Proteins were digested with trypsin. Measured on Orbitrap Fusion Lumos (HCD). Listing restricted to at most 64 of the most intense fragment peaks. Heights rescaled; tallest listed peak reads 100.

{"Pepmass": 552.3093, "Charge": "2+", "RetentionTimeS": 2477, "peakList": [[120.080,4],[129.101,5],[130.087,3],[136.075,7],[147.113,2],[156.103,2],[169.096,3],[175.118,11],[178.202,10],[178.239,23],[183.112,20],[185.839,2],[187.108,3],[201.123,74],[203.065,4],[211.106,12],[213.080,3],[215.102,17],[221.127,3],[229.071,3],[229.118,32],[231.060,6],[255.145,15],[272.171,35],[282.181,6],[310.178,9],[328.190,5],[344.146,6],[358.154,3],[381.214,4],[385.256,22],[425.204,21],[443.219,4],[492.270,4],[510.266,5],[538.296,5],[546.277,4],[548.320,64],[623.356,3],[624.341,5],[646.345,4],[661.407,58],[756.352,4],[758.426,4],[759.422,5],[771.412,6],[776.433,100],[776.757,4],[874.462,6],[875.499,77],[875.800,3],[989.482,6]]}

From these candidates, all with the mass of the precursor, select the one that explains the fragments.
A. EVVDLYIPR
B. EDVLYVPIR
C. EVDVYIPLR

A.

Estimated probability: 99%
Annotated peaks: 776.433 y6+ | 875.499 y7+ | 201.123 a2+ | 548.320 y4+ | 661.407 y5+ | 272.171 y2+ | 229.118 b2+ | 385.256 y3+ | 425.204 b4-H2O+ | 215.102 int. VD | 255.145 y2-NH3+ | 211.106 b2-H2O+ | 175.118 y1+ | 310.178 b3-H2O+ | 136.075 imm(Y) | 328.190 b3+ | 538.296 b5-H2O+ | 443.219 b4+ | 758.426 y6-H2O+ | 187.108 int. VD-CO